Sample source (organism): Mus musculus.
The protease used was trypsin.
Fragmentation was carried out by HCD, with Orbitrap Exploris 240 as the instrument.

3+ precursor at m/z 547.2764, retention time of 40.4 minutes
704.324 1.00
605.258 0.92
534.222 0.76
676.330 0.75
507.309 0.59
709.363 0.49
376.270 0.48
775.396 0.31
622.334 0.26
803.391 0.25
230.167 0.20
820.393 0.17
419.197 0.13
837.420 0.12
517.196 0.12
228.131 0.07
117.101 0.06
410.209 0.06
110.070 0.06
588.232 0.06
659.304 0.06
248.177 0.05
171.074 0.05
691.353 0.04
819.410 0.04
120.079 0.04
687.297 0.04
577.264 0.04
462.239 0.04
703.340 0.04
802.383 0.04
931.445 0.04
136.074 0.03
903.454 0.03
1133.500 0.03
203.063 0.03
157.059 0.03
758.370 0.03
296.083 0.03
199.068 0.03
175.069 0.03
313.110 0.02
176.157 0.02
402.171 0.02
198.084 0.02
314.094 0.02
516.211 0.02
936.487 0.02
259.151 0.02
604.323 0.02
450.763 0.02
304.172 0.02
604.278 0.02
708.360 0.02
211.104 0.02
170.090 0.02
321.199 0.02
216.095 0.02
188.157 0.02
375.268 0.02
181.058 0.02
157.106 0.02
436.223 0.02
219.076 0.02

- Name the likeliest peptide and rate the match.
  RFDDAVVQSDMK[TMT6plex] - confident

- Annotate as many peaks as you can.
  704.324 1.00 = b6
605.258 0.92 = b5
534.222 0.76 = b4
676.330 0.75 = a6
507.309 0.59 = y2
709.363 0.49 = y4
376.270 0.48 = y1
775.396 0.31 = a7
622.334 0.26 = y3
803.391 0.25 = b7
230.167 0.20 = cleaved tag
820.393 0.17 = y5-17
419.197 0.13 = b3
837.420 0.12 = y5
517.196 0.12 = b4-17
228.131 0.07 = VQ internal
117.101 0.06 = ?
410.209 0.06 = y5-18^2
110.070 0.06 = ?
588.232 0.06 = b5-17
659.304 0.06 = ?
248.177 0.05 = ?
171.074 0.05 = ?
691.353 0.04 = y4-18
819.410 0.04 = y5-18
120.079 0.04 = immonium F
687.297 0.04 = b6-17
577.264 0.04 = a5
462.239 0.04 = ?
703.340 0.04 = ?
802.383 0.04 = ?
931.445 0.04 = b8
136.074 0.03 = ?
903.454 0.03 = a8
1133.500 0.03 = b10
203.063 0.03 = SD internal
157.059 0.03 = ?
758.370 0.03 = ?
296.083 0.03 = ?
199.068 0.03 = ?
175.069 0.03 = SD-28 internal
313.110 0.02 = ?
176.157 0.02 = ?
402.171 0.02 = b3-17
198.084 0.02 = QS-18 internal
314.094 0.02 = ?
516.211 0.02 = b4-18
936.487 0.02 = y6
259.151 0.02 = ?
604.323 0.02 = y3-18
450.763 0.02 = ?
304.172 0.02 = b2
604.278 0.02 = ?
708.360 0.02 = ?
211.104 0.02 = ?
170.090 0.02 = ?
321.199 0.02 = ?
216.095 0.02 = QS internal
188.157 0.02 = ?
375.268 0.02 = ?
181.058 0.02 = ?
157.106 0.02 = ?
436.223 0.02 = ?
219.076 0.02 = ?

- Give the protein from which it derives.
  Heat shock cognate 71 kDa protein (Hspa8, P63017), residues 77 to 88.

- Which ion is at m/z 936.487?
  At m/z 936.487 the ion is y6, which denotes the last 6 residues (VQSDMK), charge 1+.

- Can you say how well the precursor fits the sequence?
  Calc. m/z 547.2819, error -10.0 ppm.

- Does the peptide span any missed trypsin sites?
  It contains 1, located after R1.